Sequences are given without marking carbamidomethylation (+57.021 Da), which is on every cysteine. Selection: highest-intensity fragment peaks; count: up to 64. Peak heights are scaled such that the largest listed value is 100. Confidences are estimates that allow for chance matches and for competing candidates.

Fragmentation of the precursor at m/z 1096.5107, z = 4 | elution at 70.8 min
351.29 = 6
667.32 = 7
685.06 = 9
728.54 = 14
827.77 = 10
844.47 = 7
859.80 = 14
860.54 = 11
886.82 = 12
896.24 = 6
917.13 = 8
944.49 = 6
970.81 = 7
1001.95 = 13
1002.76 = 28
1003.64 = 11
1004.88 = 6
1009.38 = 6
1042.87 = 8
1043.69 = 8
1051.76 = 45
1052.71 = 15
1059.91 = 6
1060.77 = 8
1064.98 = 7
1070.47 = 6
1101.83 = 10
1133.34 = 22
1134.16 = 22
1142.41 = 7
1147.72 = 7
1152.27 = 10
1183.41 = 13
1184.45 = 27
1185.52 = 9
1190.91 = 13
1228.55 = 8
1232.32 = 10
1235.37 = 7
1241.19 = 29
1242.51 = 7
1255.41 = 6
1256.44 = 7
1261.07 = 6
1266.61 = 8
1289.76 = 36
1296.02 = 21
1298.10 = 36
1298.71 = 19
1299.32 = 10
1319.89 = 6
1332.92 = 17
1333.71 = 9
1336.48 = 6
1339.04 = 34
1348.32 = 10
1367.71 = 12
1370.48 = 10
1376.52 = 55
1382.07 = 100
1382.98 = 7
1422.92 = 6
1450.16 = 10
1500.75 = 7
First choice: LQEESDLELAKETFGVNNTVYGIDAM[Oxidation]NPSSRDDFTEFGK, highly likely, 90%
Mods: oxidation on M26
Chemical formula: C189H288N48O70S
Calculated monoisotopic mass: 4382.0173 Da
Explained intensity: 16%
Cleavages seen: 9 of 38
Neutral mass: 4382.014 Da
Order not shown by the fragments: L1-S5, D6-E8, L9-K11, E12-N17, N18-T19, V20-Y21, G22-I23, D24-D33, F34-E36, F37-K39
Assignments: 1184.45 = y10-NH3 or y32-H2O+++; 1133.34 = y20++; 728.54 = y6; 1183.41 = y21++ or y10-H2O; 1001.95 = y18++; 1367.71 = b12-H2O or y12-H2O; 827.77 = y22+++; 1266.61 = y34+++; 917.13 = y16++; 1256.44 = b11; 944.49 = b8; 1059.91 = b19++; 351.29 = y3

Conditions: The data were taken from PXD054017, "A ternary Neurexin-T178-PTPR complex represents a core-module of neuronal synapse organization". Species in the dataset: Mus musculus and Rattus norvegicus. Sample conditions: material: brain membrane fraction; treatment: affinity purification with anti-GBRG2; method: Orbitrap Elite, CID top10. enzyme=trypsin. Method used for fragmentation: CID. Fragment m/z values are accurate only to about 0.5.